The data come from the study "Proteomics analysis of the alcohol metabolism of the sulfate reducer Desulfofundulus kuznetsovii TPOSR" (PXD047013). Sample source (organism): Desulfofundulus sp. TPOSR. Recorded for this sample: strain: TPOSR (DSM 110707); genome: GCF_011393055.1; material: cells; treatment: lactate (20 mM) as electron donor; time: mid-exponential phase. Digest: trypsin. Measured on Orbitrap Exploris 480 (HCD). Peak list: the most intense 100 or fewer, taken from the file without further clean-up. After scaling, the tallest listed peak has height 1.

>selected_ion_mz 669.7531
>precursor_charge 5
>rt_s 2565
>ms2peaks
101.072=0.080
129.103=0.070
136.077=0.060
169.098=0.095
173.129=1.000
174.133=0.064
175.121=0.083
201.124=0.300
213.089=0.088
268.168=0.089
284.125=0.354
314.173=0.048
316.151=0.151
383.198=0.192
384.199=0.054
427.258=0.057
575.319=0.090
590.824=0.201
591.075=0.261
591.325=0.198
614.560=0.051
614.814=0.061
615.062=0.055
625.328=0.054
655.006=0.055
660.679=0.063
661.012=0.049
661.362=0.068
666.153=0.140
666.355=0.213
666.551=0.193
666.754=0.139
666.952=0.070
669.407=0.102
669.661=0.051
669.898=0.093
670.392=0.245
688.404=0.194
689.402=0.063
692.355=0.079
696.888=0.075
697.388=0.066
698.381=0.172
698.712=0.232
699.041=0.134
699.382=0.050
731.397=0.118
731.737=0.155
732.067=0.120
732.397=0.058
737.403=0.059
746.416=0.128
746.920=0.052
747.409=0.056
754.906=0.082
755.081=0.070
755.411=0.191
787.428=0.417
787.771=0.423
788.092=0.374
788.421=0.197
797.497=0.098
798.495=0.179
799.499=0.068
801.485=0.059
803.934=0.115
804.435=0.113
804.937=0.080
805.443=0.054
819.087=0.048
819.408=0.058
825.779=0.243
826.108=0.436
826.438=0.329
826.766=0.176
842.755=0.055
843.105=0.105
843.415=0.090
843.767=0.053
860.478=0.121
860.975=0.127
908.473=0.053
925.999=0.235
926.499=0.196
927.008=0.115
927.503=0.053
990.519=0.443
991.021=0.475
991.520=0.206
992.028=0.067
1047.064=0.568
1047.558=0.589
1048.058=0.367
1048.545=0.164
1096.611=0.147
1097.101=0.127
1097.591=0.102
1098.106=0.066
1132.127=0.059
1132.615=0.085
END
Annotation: 101.072 is a1; 129.103 is y1-H2O; 136.077 is Y immonium; 575.319 is y5; 666.153 is parent-H2O⁵⁺; 666.355 is parent-NH3⁵⁺; 666.551 is parent-NH3⁵⁺ 13C; 666.754 is parent-NH3⁵⁺ 13C2; 666.952 is parent-NH3⁵⁺ 13C3; 688.404 is y6; 689.402 is y6 13C; 692.355 is b12-H2O²⁺; 801.485 is y7; 908.473 is b8-NH3
ID: QAEALRQQYLAEMQKAREEAQAIIQQATK
Estimated confidence: 90%
Mods: none; Calculated monoisotopic mass: 3343.7307 Da; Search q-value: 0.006